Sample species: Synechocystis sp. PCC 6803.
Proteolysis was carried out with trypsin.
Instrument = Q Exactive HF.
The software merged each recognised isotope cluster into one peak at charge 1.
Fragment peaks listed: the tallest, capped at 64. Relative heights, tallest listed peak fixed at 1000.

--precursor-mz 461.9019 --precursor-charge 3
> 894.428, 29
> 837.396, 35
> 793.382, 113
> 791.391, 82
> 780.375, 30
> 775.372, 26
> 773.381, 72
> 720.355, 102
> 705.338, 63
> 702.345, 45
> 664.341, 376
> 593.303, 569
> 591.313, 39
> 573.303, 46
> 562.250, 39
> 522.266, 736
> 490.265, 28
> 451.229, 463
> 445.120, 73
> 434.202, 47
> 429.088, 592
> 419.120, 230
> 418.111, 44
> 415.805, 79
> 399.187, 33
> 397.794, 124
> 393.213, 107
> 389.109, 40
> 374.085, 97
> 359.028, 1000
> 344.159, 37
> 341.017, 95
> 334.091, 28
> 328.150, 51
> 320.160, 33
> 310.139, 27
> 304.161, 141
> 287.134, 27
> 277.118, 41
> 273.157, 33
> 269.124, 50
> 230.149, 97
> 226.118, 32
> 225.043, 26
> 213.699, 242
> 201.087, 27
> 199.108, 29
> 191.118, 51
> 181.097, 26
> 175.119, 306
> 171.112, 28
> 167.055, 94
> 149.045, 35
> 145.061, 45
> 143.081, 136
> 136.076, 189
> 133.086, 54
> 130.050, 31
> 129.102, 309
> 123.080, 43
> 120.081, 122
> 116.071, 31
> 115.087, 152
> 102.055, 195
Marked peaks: 522.266 y4+, 593.303 y5+, 451.229 y3+, 664.341 y6+, 175.119 y1+, 102.055 immonium E, 136.076 immonium Y, 115.087 internal AA-CO, 304.161 y2+, 143.081 internal AA, 120.081 immonium F, 793.382 y7+, 393.213 b3+, 720.355 b6+, 230.149 b2+, 791.391 b7+, 773.381 b7-H2O+, 328.150 internal PTE, 434.202 y3-NH3+, 573.303 b5-H2O+, 702.345 b6-H2O+, 277.118 internal FE, 591.313 b5+, 399.187 internal PTEA, 226.118 y3++, 199.108 internal PT, 894.428 y8+, 171.112 internal PT-CO, 490.265 b4+, 201.087 internal EA, 310.139 internal PTE-H2O, 287.134 y2-NH3+, 181.097 internal PT-H2O, 775.372 y7-H2O+
Best match: TKYPTEAAAFER (confidence 0.99)
PTMs: none
Explained intensity: 55%
Bonds covered: 10 of 11
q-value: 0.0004